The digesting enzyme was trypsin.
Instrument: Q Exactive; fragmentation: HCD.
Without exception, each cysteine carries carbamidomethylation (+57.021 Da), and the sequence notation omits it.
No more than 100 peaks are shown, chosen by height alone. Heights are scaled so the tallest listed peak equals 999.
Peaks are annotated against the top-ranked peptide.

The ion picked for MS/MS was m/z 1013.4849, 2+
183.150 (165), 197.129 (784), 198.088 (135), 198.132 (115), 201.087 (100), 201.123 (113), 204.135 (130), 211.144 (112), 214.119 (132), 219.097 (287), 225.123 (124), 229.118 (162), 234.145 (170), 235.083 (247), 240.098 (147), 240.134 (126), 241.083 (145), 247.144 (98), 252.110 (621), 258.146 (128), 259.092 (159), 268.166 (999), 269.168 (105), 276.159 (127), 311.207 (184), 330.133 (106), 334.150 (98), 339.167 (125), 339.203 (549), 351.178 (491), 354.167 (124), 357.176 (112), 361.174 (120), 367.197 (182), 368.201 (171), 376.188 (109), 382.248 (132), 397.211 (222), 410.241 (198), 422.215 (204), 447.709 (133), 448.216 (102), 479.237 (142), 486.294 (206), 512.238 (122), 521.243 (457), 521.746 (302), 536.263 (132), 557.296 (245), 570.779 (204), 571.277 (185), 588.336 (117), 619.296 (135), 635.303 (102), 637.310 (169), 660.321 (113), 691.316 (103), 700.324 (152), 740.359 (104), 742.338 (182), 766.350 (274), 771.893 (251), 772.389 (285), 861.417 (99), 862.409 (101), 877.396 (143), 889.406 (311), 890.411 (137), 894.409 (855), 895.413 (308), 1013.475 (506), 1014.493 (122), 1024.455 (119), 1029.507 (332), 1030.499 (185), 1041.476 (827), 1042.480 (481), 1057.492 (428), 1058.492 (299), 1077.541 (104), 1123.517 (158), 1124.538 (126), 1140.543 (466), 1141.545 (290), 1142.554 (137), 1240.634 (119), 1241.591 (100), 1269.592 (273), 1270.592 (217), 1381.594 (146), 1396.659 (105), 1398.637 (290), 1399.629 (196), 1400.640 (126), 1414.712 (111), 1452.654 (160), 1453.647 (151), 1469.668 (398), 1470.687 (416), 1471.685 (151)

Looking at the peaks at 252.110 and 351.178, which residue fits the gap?
Delta = 99.068; match: valine (V) (residue mass 99.068).

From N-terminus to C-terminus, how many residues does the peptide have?
20 residues long.

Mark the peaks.
219.097  y2 +AE
361.174  y4 +AA
557.296  y6 +PV
252.110  b2 +NH
351.178  b3 +V
422.215  b4 +A
479.237  b5 +G
536.263  b6 +G
637.310  b7 +T
766.350  b8 +E
894.409  b9 +Q
1041.476  b10 +F
521.243  b10²⁺
1140.543  b11 +V
570.779  b11²⁺
1269.592  b12 +E
635.303  b12²⁺
1398.637  b13 +E
1469.668  b14 +A
201.087  y2-H2O
235.083  b2-NH3
334.150  b3-NH3
619.296  b7-H2O
877.396  b9-NH3
1024.455  b10-NH3
512.238  b10-H2O²⁺
1123.517  b11-NH3
1381.594  b13-NH3
691.316  b13-NH3²⁺
1452.654  b14-NH3
1241.591  a12
1013.475  parent²⁺
197.129  internal PV
201.123  internal VE-CO
214.119  internal AAA
229.118  internal VE
241.083  internal EE-H2O
247.144  internal FV
259.092  internal EE
268.166  internal APV
330.133  internal EEA
339.203  internal APVA
376.188  internal FVE
397.211  internal EAPV
410.241  internal PVAAA
198.132  internal PV 13C
269.168  internal APV 13C
521.746  b10²⁺ 13C
571.277  b11²⁺ 13C
895.413  b9 13C
1042.480  b10 13C
1141.545  b11 13C
1142.554  b11 13C2
1270.592  b12 13C
1399.629  b13 13C
1400.640  b13 13C2
1453.647  b14-NH3 13C

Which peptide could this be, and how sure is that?
NHVAGGTEQFVEEAPVAAAE (prob. 99%)